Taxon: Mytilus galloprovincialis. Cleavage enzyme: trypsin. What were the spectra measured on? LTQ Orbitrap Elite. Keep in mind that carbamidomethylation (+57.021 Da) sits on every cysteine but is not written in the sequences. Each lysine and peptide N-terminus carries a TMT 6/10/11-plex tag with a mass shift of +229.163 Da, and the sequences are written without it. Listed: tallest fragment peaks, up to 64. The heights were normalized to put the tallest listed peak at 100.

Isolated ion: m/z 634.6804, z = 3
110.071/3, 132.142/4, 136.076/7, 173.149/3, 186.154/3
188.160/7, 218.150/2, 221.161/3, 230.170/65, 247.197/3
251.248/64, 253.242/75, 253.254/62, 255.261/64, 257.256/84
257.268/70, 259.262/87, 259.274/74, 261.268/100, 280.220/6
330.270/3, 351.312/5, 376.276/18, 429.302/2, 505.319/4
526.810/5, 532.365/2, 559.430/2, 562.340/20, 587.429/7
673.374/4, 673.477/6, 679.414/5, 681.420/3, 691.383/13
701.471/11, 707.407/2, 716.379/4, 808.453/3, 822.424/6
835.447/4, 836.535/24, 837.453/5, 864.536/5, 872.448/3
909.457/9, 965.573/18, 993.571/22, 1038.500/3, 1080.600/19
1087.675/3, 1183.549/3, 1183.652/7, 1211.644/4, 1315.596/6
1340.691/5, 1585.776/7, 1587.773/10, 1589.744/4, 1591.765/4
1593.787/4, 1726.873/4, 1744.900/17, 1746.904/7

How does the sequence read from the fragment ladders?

Precursor m/z 634.6804 at 3+ works out to 1901.019 Da neutral mass.

Here is the y series, read from the C-terminus and starting from water plus a proton (19.018):
y1 376.276: +357.258 = K(+229.16)
y2 505.319: +129.043 = E
y3 562.340: +57.021 = G
y4 691.383: +129.043 = E
y5 822.424: +131.041 = M
y6 909.457: +87.033 = S
y7 1038.500: +129.043 = E
y9 1315.596: +277.096 = maybe N + Y; order not shown
MH+ minus the last y ion: 586.43 = K(+229.16) with the terminal +229.16

Take a proton (1.007) as the start and read the b series from the N-terminus:
b1 587.429: +586.422 = K(+229.16) with the terminal +229.16
b2 701.471: +114.042 = N
b3 864.536: +163.065 = Y
b4 993.571: +129.035 = E
b5 1080.600: +87.029 = S
b6 1211.644: +131.044 = M
b7 1340.691: +129.047 = E
Subtracting water and the last b ion from MH+: 543.33 = maybe K(+229.16) + W; order not shown

Assigned peptide KNYESMEGEK, theoretical mass 1901.017 Da.

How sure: 99%
Identified fragments: 376.276 [y1]; 505.319 [y2]; 562.340 [y3]; 691.383 [y4]; 822.424 [y5]; 909.457 [y6]; 1038.500 [y7]; 1315.596 [y9]; 587.429 [b1]; 701.471 [b2]; 864.536 [b3]; 993.571 [b4]; 1080.600 [b5]; 1211.644 [b6]; 1340.691 [b7]; 673.374 [y4-H2O]; 1183.549 [y8-H2O]; 559.430 [a1]; 673.477 [a2]; 836.535 [a3]; 1183.652 [a6]; 136.076 [Imm-Y]; 230.170 [intact tag]